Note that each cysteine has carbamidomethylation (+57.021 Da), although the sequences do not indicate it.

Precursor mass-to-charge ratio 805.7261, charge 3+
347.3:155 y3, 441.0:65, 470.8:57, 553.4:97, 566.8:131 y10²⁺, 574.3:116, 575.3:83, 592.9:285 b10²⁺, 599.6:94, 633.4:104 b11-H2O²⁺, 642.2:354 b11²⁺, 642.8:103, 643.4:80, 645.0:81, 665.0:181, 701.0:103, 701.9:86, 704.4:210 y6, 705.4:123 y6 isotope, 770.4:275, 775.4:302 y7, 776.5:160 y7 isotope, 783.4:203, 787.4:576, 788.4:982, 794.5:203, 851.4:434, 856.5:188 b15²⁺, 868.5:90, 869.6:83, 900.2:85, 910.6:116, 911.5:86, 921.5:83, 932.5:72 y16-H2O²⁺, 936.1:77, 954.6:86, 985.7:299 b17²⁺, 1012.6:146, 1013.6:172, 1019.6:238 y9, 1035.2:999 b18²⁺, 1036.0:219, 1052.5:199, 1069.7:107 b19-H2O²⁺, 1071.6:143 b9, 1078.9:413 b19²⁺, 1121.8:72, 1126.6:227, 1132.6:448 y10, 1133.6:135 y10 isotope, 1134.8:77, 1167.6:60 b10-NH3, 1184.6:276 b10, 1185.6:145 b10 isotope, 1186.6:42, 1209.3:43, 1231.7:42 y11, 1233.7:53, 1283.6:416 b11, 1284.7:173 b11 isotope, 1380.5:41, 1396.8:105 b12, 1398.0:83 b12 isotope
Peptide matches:
1. ITGFDEYMNLVLDEAEEVSIK 0.90
Theoretical neutral mass: 2414.1563 Da
Bonds covered: 9 of 20

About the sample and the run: The sample material stems from Arabidopsis thaliana. Protein digestion was performed with trypsin. Tandem mass spectra were obtained on LTQ Orbitrap Velos. Fragment tolerance: 0.5 m/z.